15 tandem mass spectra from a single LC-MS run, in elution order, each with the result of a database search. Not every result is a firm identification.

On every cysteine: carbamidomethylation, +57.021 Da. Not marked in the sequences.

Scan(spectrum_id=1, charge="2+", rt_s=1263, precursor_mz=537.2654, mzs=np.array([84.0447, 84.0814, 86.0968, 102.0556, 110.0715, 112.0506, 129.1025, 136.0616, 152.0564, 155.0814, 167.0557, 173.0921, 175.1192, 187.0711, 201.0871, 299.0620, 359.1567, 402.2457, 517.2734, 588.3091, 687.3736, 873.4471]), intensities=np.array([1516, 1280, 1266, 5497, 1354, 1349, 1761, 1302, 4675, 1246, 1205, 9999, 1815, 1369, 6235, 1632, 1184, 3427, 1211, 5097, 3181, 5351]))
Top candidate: none found

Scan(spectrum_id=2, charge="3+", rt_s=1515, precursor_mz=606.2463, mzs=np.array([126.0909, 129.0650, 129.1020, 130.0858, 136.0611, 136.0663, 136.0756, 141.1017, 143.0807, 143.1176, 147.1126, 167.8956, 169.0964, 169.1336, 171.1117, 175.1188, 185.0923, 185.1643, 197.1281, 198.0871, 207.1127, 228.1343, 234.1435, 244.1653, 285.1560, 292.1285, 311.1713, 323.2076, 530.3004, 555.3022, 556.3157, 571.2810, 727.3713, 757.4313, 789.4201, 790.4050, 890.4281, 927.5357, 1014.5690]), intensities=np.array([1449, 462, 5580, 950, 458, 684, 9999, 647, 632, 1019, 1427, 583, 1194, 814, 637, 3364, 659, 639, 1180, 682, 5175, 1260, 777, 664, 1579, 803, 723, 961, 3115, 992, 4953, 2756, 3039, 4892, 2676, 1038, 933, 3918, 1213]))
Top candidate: no reliable match

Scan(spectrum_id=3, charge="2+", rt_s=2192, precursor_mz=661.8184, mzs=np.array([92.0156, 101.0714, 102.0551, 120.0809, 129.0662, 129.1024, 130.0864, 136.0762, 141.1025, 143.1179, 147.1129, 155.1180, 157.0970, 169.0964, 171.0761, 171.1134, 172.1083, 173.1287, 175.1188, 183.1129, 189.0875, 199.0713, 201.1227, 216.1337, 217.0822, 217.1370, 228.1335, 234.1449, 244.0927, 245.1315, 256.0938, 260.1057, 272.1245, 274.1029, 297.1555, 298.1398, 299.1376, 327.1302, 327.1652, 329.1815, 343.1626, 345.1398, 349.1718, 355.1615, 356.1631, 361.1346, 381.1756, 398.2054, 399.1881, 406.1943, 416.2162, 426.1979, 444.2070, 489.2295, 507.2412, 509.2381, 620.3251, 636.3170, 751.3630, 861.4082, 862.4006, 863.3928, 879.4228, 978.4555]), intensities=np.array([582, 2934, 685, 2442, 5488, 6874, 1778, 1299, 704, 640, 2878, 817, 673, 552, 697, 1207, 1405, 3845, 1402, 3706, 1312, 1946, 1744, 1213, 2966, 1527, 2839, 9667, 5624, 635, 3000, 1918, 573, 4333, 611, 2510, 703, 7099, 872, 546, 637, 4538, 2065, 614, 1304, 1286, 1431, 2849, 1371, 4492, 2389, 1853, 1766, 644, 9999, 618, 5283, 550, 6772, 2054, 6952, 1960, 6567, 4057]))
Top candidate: no peptide assigned

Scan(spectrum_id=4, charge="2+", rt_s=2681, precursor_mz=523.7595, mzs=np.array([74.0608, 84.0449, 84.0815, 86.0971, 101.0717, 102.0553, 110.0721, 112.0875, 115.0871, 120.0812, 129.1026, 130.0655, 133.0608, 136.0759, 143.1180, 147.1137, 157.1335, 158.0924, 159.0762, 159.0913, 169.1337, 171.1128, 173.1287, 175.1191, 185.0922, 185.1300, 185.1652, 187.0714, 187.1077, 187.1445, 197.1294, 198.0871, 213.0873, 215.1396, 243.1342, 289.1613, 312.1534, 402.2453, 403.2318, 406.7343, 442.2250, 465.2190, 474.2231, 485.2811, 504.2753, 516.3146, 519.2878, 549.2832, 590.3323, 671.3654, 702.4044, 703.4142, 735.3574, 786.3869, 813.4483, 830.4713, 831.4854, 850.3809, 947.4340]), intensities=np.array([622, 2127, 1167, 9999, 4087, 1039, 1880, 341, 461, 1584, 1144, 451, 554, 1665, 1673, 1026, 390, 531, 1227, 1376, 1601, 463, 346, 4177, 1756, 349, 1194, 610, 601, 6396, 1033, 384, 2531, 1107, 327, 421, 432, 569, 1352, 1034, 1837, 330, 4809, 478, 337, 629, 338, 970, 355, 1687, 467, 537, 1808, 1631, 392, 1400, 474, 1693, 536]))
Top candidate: unassigned

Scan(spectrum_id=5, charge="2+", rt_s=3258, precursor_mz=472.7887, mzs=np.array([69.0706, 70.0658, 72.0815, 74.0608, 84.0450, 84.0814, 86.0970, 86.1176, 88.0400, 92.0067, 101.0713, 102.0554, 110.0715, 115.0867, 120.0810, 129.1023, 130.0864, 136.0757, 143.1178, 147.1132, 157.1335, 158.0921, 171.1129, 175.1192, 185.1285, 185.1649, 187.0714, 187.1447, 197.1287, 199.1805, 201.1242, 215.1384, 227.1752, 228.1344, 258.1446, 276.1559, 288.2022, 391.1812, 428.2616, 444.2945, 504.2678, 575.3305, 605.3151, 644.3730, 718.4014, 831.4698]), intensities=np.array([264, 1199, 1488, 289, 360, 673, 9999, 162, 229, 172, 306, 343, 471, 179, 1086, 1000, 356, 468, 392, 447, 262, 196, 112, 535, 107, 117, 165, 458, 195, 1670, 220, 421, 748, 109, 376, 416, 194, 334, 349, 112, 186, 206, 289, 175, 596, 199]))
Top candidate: no peptide assigned

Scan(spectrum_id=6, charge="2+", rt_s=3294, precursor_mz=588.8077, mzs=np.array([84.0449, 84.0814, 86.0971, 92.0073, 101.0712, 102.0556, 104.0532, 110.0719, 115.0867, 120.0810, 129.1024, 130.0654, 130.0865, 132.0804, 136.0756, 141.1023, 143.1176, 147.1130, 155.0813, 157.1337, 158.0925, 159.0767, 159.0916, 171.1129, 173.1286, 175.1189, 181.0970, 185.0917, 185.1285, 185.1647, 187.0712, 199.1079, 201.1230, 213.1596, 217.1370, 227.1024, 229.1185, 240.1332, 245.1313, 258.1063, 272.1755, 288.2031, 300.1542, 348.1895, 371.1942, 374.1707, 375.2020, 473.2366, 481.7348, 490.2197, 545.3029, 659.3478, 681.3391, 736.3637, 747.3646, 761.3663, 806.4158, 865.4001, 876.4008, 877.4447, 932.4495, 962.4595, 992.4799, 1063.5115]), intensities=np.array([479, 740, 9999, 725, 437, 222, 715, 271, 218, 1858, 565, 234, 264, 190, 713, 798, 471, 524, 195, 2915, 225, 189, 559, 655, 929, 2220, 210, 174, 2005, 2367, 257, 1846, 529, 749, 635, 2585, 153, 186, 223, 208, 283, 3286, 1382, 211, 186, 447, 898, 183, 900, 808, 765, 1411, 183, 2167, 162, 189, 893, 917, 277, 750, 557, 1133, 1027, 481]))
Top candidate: not identified

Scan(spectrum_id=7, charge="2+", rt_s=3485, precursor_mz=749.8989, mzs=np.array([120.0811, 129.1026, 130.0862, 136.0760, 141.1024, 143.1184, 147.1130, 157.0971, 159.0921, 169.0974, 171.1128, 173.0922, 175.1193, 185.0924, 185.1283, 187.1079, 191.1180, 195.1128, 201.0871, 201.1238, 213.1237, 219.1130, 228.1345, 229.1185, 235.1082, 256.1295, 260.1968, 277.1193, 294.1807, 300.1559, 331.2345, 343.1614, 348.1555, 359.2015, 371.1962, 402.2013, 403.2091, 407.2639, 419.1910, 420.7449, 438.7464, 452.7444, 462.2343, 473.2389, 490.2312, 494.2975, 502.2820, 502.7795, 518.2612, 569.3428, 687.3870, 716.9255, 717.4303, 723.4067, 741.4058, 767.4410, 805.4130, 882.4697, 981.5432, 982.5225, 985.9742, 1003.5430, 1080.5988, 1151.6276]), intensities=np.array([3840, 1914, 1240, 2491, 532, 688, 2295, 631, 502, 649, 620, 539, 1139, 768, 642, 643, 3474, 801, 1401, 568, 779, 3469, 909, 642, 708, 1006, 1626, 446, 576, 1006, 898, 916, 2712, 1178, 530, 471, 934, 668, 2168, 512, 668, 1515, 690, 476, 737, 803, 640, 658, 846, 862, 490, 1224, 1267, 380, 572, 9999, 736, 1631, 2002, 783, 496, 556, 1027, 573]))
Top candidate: unidentified

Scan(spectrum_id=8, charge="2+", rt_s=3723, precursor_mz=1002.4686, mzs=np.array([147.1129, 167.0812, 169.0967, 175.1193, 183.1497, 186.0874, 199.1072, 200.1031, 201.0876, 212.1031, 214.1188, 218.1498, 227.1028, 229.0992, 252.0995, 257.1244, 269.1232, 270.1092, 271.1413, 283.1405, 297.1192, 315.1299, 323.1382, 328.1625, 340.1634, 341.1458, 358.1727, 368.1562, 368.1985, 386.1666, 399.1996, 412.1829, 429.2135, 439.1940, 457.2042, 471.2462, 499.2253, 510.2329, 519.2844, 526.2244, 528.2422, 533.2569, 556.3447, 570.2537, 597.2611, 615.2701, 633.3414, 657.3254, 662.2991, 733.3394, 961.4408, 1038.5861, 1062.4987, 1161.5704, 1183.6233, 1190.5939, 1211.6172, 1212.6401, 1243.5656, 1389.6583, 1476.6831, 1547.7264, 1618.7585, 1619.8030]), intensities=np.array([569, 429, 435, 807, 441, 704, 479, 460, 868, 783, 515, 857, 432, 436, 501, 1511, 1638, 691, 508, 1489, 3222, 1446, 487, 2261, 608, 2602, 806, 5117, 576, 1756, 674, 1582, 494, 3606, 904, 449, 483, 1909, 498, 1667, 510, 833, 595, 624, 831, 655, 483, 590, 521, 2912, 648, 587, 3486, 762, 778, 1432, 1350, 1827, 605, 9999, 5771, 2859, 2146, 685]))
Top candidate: unidentified

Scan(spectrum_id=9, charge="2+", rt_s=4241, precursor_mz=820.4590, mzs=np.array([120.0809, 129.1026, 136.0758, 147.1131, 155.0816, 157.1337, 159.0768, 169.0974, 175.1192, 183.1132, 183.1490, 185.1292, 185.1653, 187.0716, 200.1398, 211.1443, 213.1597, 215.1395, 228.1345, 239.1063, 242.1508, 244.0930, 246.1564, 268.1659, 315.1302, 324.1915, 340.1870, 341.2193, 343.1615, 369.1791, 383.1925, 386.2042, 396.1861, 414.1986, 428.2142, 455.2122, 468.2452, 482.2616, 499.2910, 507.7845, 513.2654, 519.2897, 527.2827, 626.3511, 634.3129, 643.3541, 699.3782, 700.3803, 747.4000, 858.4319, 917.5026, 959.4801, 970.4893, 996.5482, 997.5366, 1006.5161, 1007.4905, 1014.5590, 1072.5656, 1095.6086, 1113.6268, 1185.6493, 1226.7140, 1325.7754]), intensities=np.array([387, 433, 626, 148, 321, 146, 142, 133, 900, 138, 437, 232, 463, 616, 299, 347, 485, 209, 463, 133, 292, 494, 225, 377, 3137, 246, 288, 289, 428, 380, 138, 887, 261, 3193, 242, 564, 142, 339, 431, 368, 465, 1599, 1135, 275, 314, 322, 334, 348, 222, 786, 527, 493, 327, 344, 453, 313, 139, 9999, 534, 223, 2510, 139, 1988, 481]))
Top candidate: no peptide assigned

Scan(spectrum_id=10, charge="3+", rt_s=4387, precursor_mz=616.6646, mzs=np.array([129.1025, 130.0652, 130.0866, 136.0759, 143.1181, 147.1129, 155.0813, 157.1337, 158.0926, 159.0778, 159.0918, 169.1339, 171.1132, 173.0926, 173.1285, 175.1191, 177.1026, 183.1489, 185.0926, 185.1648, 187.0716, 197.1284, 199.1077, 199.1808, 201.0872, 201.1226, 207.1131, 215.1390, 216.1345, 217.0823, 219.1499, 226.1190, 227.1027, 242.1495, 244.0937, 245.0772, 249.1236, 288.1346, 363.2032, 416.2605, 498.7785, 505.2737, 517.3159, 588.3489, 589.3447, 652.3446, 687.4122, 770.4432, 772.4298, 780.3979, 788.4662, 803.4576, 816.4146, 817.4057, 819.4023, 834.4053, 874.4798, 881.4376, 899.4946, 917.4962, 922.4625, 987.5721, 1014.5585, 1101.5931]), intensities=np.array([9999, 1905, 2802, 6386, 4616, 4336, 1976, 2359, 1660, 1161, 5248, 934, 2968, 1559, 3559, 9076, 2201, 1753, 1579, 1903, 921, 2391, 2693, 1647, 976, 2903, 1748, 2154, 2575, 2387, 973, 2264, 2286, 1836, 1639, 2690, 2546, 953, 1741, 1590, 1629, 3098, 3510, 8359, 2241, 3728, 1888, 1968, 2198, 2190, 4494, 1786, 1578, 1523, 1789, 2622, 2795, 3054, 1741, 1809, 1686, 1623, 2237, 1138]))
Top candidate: not identified

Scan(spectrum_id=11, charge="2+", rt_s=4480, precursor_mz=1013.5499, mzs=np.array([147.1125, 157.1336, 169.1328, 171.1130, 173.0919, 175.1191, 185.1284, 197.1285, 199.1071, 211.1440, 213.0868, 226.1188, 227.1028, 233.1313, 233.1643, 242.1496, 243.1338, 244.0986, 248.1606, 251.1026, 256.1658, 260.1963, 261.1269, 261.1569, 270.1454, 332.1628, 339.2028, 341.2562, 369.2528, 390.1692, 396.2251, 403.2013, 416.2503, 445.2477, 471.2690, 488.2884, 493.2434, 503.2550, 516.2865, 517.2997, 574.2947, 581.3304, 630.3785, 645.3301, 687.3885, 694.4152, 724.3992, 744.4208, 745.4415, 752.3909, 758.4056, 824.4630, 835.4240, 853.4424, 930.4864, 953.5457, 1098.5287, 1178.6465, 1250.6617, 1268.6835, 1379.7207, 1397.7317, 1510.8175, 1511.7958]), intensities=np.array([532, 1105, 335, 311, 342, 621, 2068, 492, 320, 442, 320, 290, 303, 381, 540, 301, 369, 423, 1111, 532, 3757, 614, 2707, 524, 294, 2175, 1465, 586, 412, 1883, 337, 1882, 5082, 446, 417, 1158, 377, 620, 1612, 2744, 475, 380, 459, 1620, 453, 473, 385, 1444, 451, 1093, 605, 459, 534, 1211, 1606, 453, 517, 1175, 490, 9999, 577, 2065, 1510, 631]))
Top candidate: none found

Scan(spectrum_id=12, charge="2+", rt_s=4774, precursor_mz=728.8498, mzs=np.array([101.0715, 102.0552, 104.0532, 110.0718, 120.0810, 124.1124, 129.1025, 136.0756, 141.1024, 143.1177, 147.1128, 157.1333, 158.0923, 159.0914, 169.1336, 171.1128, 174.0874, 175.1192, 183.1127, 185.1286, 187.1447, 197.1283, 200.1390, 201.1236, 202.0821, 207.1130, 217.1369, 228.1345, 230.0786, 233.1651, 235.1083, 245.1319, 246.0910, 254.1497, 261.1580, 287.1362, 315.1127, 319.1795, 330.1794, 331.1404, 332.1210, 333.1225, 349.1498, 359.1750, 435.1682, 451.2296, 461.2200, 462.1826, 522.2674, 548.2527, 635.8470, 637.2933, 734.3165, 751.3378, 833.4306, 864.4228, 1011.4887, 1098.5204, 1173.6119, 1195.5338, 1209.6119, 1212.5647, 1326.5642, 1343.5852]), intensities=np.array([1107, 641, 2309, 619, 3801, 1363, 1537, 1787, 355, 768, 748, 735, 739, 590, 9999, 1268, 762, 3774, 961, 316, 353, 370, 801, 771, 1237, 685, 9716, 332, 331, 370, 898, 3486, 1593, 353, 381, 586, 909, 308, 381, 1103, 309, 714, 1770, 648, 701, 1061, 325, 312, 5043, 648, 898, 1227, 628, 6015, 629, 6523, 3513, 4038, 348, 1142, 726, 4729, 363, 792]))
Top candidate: no peptide assigned

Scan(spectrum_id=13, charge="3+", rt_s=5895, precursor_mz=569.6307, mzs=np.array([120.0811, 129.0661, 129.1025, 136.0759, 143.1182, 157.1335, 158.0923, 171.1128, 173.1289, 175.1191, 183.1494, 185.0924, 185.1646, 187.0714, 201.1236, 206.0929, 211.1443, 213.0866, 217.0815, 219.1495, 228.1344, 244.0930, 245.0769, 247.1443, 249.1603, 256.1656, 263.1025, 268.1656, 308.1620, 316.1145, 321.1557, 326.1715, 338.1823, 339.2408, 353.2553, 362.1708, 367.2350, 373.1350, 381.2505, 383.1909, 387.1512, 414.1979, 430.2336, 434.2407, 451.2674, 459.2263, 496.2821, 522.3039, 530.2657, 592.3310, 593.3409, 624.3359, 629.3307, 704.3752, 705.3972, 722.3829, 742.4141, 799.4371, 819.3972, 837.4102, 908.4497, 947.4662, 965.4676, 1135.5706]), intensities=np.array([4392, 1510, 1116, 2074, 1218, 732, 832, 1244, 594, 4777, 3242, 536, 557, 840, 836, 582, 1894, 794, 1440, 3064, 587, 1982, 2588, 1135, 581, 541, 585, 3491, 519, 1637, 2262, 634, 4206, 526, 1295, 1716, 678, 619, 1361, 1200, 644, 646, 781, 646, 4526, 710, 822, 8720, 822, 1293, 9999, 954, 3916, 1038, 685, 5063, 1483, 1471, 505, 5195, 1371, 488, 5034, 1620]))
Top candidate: no reliable match

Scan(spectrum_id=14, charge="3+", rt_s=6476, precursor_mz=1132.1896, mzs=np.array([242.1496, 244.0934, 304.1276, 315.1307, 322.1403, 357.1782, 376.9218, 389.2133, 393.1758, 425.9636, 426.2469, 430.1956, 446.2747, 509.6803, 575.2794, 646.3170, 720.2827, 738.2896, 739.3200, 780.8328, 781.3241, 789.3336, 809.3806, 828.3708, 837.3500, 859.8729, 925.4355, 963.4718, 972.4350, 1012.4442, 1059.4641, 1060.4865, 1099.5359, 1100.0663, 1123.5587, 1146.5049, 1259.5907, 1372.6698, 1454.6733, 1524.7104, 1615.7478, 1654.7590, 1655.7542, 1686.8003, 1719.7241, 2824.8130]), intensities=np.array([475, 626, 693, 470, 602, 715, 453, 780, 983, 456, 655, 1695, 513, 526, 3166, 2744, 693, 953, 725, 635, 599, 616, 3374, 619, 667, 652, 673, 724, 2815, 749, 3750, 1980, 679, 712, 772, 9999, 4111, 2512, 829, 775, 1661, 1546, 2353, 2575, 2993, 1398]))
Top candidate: unknown

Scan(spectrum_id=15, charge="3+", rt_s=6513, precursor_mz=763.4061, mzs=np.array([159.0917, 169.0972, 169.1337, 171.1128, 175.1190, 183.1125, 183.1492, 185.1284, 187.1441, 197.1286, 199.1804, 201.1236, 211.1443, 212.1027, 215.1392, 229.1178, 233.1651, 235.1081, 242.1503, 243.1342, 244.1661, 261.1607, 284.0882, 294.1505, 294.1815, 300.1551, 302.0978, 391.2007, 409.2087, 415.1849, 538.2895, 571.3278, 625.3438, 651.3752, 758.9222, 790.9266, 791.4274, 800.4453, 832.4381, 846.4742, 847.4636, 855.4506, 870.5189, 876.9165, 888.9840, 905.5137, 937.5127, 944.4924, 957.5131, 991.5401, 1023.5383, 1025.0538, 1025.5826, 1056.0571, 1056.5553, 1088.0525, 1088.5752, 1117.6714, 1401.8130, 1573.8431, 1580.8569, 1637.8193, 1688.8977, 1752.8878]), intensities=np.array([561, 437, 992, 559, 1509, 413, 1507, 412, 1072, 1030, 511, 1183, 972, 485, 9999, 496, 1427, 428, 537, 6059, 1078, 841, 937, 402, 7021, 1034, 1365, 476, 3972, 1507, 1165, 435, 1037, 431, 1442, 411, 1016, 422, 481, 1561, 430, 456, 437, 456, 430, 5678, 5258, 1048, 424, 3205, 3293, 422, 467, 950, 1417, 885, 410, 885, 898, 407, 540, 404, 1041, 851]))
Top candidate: none found

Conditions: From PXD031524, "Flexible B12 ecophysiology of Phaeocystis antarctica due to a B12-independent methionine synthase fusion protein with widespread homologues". Sample organism: Phaeocystis antarctica. Tryptic digests of culture proteins; trap and C18 reverse-phase nano-LC (140 min gradient) on a Q Exactive Orbitrap, data-dependent top-10 MS2, label-free. Digestion: trypsin. What were the spectra measured on? Q Exactive.